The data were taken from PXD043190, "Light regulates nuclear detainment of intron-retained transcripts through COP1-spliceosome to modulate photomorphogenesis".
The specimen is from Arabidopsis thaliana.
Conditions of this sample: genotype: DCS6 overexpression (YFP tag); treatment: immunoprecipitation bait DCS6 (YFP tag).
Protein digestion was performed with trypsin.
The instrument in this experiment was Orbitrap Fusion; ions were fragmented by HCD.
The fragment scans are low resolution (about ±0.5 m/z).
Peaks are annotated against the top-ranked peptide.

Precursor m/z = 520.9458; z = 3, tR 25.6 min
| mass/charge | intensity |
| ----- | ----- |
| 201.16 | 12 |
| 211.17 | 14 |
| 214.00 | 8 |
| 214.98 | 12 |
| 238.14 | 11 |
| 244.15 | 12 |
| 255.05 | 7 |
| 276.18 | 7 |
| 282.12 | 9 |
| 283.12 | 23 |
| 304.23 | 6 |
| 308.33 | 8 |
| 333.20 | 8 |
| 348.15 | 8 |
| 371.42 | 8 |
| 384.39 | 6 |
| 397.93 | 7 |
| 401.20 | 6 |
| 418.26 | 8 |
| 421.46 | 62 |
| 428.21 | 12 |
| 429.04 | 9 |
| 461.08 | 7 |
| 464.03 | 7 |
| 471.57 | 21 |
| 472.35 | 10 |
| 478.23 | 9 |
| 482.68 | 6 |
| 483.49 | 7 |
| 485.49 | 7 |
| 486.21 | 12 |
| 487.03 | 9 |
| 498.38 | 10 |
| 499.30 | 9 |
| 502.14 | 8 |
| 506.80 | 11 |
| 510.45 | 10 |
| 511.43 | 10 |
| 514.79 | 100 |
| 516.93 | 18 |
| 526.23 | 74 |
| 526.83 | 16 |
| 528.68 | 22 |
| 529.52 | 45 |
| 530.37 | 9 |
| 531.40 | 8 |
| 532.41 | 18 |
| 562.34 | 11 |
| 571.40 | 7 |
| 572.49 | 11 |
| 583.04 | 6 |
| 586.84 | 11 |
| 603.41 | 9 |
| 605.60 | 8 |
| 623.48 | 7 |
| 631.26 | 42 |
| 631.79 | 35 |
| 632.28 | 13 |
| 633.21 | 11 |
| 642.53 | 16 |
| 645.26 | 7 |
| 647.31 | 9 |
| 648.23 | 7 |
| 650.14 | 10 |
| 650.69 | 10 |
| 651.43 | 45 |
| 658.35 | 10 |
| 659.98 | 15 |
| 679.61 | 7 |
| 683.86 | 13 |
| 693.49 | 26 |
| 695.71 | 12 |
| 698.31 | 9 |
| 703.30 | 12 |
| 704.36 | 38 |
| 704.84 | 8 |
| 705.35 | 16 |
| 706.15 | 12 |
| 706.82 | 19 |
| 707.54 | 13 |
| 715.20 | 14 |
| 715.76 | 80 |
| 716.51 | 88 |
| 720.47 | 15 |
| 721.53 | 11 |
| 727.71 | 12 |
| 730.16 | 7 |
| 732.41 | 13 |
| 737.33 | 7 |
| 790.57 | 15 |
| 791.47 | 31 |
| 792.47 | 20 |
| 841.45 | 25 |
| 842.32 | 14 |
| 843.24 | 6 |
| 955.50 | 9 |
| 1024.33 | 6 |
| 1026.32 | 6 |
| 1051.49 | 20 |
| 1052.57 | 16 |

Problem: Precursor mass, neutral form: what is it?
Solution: Taking the proton mass 1.00728 off the m/z and then multiplying by 3 gives 1559.816 Da.

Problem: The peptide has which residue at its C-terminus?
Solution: Residue: arginine (R).

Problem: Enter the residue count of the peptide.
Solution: The peptide has 15 residues.

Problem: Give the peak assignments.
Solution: 532.41 (y5); 647.31 (y6 +D); 704.36 (y7 +G); 841.45 (y8 +H); 1051.49 (y10 +PI); 526.23 (y10 2+); 583.04 (y11 2+ +L); 631.26 (y12 2+ +P); 695.71 (y13 2+ +K); 510.45 (b5); 304.23 (b6 2+ +P); 720.47 (b7 +I); 282.12 (b3-H2O); 421.46 (y8 2+ or y12 3+); 842.32 (y8 13C); 1052.57 (y10 13C)

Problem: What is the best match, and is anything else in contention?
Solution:
1. NGKPLPIHGDGSNVR	confident

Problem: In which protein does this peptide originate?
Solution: Trifunctional UDP-glucose 4,6-dehydratase/UDP-4-keto-6-deoxy-D-glucose 3,5-epimerase/UDP-4-keto-L-rhamnose-reductase RHM3 (RHM3, Q9LH76), residues 209 to 223 (shared; other genes: 1).

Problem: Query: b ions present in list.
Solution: b5, b6 and b7.

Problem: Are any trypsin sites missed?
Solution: No.